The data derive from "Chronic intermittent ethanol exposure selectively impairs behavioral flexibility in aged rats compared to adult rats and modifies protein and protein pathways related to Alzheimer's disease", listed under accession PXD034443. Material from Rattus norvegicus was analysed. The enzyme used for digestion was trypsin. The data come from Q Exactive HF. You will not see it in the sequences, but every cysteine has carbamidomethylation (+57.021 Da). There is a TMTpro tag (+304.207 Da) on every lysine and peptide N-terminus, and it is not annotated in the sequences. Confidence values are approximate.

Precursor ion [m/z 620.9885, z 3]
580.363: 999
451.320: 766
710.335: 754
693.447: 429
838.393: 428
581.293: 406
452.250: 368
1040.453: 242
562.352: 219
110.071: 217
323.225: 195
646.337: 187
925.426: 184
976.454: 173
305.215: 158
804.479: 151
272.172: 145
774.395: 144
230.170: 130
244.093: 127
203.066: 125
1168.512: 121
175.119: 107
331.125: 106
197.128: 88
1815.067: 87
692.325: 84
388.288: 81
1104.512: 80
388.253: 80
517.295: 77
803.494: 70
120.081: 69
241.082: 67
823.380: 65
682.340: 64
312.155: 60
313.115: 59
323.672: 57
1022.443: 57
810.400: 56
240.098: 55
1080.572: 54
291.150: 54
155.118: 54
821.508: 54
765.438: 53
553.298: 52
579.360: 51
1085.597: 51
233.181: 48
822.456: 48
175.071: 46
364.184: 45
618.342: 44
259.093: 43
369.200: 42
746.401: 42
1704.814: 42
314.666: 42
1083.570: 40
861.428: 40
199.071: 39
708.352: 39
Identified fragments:
451.320  y(1)
580.363  y(2)
693.447  y(3)
821.508  y(4)
452.250  b(1)
581.293  b(2)
710.335  b(3)
838.393  b(4)
925.426  b(5)
1040.453  b(6)
1168.512  b(7)
562.352  y(2)-H2O
803.494  y(4)-H2O
804.479  y(4)-NH3
517.295  b(2)-CH4SO
646.337  b(3)-CH4SO
692.325  b(3)-H2O
774.395  b(4)-CH4SO
861.428  b(5)-CH4SO
976.454  b(6)-CH4SO
1022.443  b(6)-H2O
1104.512  b(7)-CH4SO
553.298  a(2)
682.340  a(3)
810.400  a(4)
175.071  int. SD-CO
203.066  int. SD
241.082  int. EE-H2O
244.093  int. DQ
259.093  int. EE
313.115  int. QSD-H2O
331.125  int. QSD
305.215  tag ion
Peptide: M[Oxidation]EEQSDQLEK, probability 0.99
Formula: C65[13C]14H131N15[15N]4O29S
Cleavages seen: 9 of 9
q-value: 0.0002
Neutral mass: 1859.944 Da
Order not fixed by the main ion series: none